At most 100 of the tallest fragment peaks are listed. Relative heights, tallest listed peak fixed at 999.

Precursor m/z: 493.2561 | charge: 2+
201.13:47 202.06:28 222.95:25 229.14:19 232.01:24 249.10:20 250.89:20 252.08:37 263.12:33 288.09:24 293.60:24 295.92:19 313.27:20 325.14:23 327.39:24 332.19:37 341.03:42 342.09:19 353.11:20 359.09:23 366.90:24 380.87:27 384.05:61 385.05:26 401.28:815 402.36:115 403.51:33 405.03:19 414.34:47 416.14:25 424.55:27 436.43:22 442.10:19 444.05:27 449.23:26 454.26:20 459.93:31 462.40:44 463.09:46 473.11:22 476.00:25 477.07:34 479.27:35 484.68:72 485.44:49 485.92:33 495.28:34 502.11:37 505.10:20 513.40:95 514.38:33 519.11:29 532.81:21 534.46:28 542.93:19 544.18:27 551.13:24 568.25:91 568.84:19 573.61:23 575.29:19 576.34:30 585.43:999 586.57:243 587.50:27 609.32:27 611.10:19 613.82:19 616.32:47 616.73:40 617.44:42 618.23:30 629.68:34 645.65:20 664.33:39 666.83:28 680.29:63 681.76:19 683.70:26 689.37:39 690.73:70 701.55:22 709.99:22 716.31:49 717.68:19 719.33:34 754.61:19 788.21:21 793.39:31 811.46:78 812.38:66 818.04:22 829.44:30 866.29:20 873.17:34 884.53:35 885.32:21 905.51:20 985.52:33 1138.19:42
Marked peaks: 313.27: a_3+, 401.28: y_3+, 402.36: y_3+ isotope, 568.25: b_5-NH3+, 585.43: b_5+, 586.57: b_5+ isotope, 664.33: b_6-H2O+, 716.31: y_6+, 793.39: b_7-H2O+, 829.44: y_7+
Shortlist: {"RLAEDPER": "98%"}
PTMs: none
Chemical formula: C40H68N14O15
Monoisotopic mass: 984.4989 Da
Mass error: -1.2 ppm
Bond coverage: 3 of 7
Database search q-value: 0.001

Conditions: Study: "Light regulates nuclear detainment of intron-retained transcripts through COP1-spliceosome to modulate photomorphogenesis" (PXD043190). Source species: Arabidopsis thaliana. Recorded for this sample: genotype: DCS5 overexpression (YFP tag); treatment: immunoprecipitation bait DCS5 (YFP tag). The protein sample was treated with trypsin for digestion. Precursors were fragmented using HCD; instrument: Orbitrap Fusion. Fragment tolerance: 0.5 m/z.